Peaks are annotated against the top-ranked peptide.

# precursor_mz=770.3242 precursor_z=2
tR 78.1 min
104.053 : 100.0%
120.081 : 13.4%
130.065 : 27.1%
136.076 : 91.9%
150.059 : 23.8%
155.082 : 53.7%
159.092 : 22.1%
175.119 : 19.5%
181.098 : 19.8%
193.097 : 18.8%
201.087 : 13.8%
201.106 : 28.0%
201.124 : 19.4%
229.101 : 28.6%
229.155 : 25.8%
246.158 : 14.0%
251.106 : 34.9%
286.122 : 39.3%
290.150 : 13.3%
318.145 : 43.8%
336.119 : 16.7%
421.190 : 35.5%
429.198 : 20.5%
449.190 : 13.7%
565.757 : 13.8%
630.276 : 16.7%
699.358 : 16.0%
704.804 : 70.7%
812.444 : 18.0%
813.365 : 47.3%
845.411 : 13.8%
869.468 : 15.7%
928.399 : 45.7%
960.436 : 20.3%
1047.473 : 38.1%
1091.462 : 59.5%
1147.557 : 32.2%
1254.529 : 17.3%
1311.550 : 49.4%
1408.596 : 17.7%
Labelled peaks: 104.053: imm M, 136.076: imm Y, 704.804: y11++, 1091.462: y8, 155.082: int PG, 1311.550: y10, 813.365: y6, 928.399: y7, 318.145: int PGY, 286.122: b3, 421.190: a4, 251.106: y2, 229.101: b2, 201.106: a2, 150.059: y1, 159.092: imm W, 1408.596: y11, 1254.529: y9, 336.119: int YDG, 449.190: b4
Peptide call: MPGYYDGRYWTM (0.99)
Modifications: none
Elemental formula: C71H94N16O19S2
Monoisotopic mass: 1538.6323 Da
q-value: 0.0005
Observed mass: 1538.634 Da
Peptide ends: one end was not made by the enzyme
Residues the ladder does not order: G7-W10

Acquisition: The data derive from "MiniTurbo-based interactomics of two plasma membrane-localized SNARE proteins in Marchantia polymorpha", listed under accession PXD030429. The biological source of the sample is Marchantia polymorpha. The digest was prepared with trypsin. How were the spectra acquired? On Q Exactive, using HCD.